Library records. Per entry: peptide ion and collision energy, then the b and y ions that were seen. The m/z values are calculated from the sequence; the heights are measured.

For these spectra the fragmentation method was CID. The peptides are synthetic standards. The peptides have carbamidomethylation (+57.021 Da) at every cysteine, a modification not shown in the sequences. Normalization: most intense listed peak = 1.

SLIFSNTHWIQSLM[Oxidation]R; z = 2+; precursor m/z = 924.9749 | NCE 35
-----
(314.207,0.11) b3
(322.154,0.04) y2
(435.238,0.07) y3
(461.276,0.06) b4
(522.270,0.26) y4
(548.308,0.04) b5
(594.303,0.05) y9²⁺
(600.314,0.04) b10²⁺
(650.329,0.60) y5
(651.325,0.24) y10²⁺
(662.351,0.04) b6
(664.343,0.03) b11²⁺
(694.841,0.27) y11²⁺
(763.398,0.77) b7
(763.413,0.77) y6
(764.401,0.34) b13²⁺
(768.375,0.75) y12²⁺
(824.917,0.58) y13²⁺
(837.919,0.05) b14²⁺
(881.459,0.17) y14²⁺
(900.457,0.39) b8
(949.492,0.68) y7
(1086.537,1.00) b9
(1086.551,1.00) y8
(1187.599,0.28) y9
(1199.621,0.50) b10
(1301.642,0.19) y10
(1327.679,0.39) b11
(1388.674,0.26) y11
(1414.711,0.03) b12
(1527.795,0.03) b13
(1535.742,0.12) y12
(1648.826,0.01) y13
(1674.831,0.08) b14
-----

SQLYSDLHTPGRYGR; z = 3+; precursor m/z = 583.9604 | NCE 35
-----
(175.119,0.01) y1
(198.106,0.01) y3²⁺
(216.098,0.16) b2
(232.140,0.01) y2
(276.156,0.01) y4²⁺
(329.182,0.08) b3
(353.193,0.03) y6²⁺
(395.204,0.01) y3
(403.717,0.03) y7²⁺
(472.246,0.03) y8²⁺
(472.727,0.03) b8²⁺
(492.245,0.02) b4
(523.251,0.01) b9²⁺
(528.789,0.08) y9²⁺
(551.305,0.01) y4
(579.277,0.01) b5
(586.302,0.01) y10²⁺
(600.288,0.01) b11²⁺
(608.326,0.01) y5
(629.818,0.25) y11²⁺
(678.339,0.01) b12²⁺
(694.304,0.01) b6
(705.379,0.01) y6
(711.350,0.70) y12²⁺
(759.870,0.03) b13²⁺
(767.892,1.00) y13²⁺
(788.381,0.01) b14²⁺
(806.427,0.01) y7
(807.388,0.01) b7
(943.486,0.01) y8
(944.447,0.01) b8
(1045.495,0.01) b9
(1056.570,0.01) y9
(1142.548,0.01) b10
(1199.569,0.01) b11
-----

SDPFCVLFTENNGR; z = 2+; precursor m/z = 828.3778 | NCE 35
-----
(232.140,0.01) y2
(300.119,0.01) b3
(346.183,0.03) y3
(419.196,0.03) y7²⁺
(447.187,0.06) b4
(460.226,0.11) y4
(475.738,0.01) y8²⁺
(525.272,0.01) y9²⁺
(589.269,0.18) y5
(605.288,0.02) y10²⁺
(607.218,0.06) b5
(690.317,0.37) y6
(706.286,0.25) b6
(727.348,1.00) y12²⁺
(819.371,0.89) b7
(837.385,0.41) y7
(950.469,0.40) y8
(966.439,0.29) b8
(1049.537,0.18) y9
(1067.487,0.12) b9
(1196.529,0.06) b10
(1209.568,0.09) y10
(1310.572,0.02) b11
(1356.636,0.01) y11
(1424.615,0.01) b12
(1453.689,0.01) y12
(1481.637,0.03) b13
-----

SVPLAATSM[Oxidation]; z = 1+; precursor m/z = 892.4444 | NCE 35
-----
(253.085,0.01) y2
(284.160,0.01) b3
(354.133,0.02) y3
(397.245,0.01) b4
(425.170,0.04) y4
(468.282,0.01) b5
(496.207,0.06) y5
(539.319,0.05) b6
(609.291,0.01) y6
(640.366,0.06) b7
(706.344,1.00) y7
(727.398,0.05) b8
(805.412,0.01) y8
-----

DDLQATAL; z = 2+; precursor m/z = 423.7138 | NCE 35
-----
(132.102,0.20) y1
(203.139,0.06) y2
(231.061,0.16) b2
(304.187,0.01) y3
(344.145,0.07) b3
(375.224,0.02) y4
(472.204,0.02) b4
(503.282,0.06) y5
(616.366,0.23) y6
(644.289,0.01) b6
(715.326,1.00) b7
(731.393,0.01) y7
-----

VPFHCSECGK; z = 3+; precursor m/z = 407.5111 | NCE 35
-----
(147.113,0.01) y1
(197.128,0.02) b2
(204.134,0.01) y2
(241.132,0.01) b4²⁺
(247.107,0.01) y4²⁺
(290.623,0.01) y5²⁺
(321.147,0.01) b5²⁺
(344.197,0.01) b3
(364.165,0.04) y3
(364.663,0.04) b6²⁺
(370.639,0.10) y6²⁺
(429.184,0.01) b7²⁺
(439.168,0.03) y7²⁺
(481.256,0.03) b4
(493.208,0.01) y4
(509.199,0.01) b8²⁺
(512.702,0.25) y8²⁺
(561.229,1.00) y9²⁺
(580.240,0.02) y5
(641.286,0.01) b5
(728.318,0.01) b6
(740.270,0.02) y6
(857.361,0.01) b7
(877.329,0.01) y7
(1024.397,0.01) y8
-----

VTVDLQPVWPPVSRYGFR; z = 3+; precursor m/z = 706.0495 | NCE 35
-----
(201.123,0.01) b2
(300.192,0.01) b3
(322.187,0.01) y2
(379.209,0.01) y3
(393.206,0.01) y6²⁺
(415.219,0.02) b4
(491.267,0.01) y8²⁺
(528.303,0.03) b5
(539.793,0.16) y9²⁺
(542.272,0.01) y4
(632.833,0.05) y10²⁺
(656.361,0.11) b6
(682.367,0.02) y11²⁺
(698.373,0.01) y5
(730.893,1.00) y12²⁺
(753.414,0.01) b7
(794.923,0.36) y13²⁺
(852.483,0.05) b8
(869.470,0.01) b15²⁺
(884.474,0.01) y7
(958.513,0.48) y16²⁺
(971.515,0.01) b17²⁺
(981.526,0.01) y8
(1038.562,0.03) b9
(1078.579,0.01) y9
(1135.615,0.01) b10
(1232.667,0.01) b11
(1264.659,0.01) y10
(1331.736,0.01) b12
-----

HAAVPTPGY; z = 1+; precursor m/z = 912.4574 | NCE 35
-----
(280.140,0.16) b3
(336.155,0.97) y3
(379.209,1.00) b4
(437.203,0.05) y4
(476.262,0.04) b5
(534.256,0.94) y5
(577.309,0.50) b6
(633.324,0.30) y6
(674.362,0.06) b7
(704.361,0.12) y7
(731.383,0.16) b8
(775.398,0.02) y8
-----

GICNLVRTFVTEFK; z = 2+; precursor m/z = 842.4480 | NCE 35
-----
(294.181,0.31) y2
(331.143,0.02) b3
(407.224,0.01) b7²⁺
(423.224,0.06) y3
(436.232,0.02) y7²⁺
(445.186,0.02) b4
(457.747,0.02) b8²⁺
(514.282,0.05) y8²⁺
(524.271,0.33) y4
(531.282,0.04) b9²⁺
(558.270,0.08) b5
(563.816,0.02) y9²⁺
(580.816,0.05) b10²⁺
(620.358,0.02) y10²⁺
(623.340,0.17) y5
(631.340,0.06) b11²⁺
(657.339,0.04) b6
(677.380,0.07) y11²⁺
(695.861,0.05) b12²⁺
(757.395,0.34) y12²⁺
(769.395,0.06) b13²⁺
(770.408,0.11) y6
(813.440,0.22) b7
(871.456,0.12) y7
(914.488,0.11) b8
(1027.557,0.19) y8
(1061.556,0.26) b9
(1126.625,0.15) y9
(1160.625,0.75) b10
(1239.710,0.04) y10
(1261.672,0.24) b11
(1353.753,0.05) y11
(1390.715,1.00) b12
(1513.783,0.02) y12
(1537.783,0.27) b13
-----

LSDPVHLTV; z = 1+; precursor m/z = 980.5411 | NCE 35
-----
(316.150,0.01) b3
(332.218,0.01) y3
(413.203,0.01) b4
(469.277,0.12) y4
(512.271,0.02) b5
(568.345,0.01) y5
(649.330,0.28) b6
(665.398,0.33) y6
(762.414,1.00) b7
(780.425,0.06) y7
(863.462,0.45) b8
(867.457,0.01) y8
-----

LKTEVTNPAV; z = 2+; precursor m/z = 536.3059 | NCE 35
-----
(189.123,0.01) y2
(242.186,0.06) b2
(286.176,0.37) y3
(343.234,0.01) b3
(393.721,0.01) b7²⁺
(400.219,0.25) y4
(442.248,0.11) b8²⁺
(472.277,0.08) b4
(477.766,1.00) b9²⁺
(501.267,0.27) y5
(571.345,0.39) b5
(600.335,0.08) y6
(672.393,0.30) b6
(729.378,0.01) y7
(786.436,0.39) b7
(830.425,0.11) y8
(883.488,0.01) b8
(954.525,0.14) b9
(958.520,0.01) y9
-----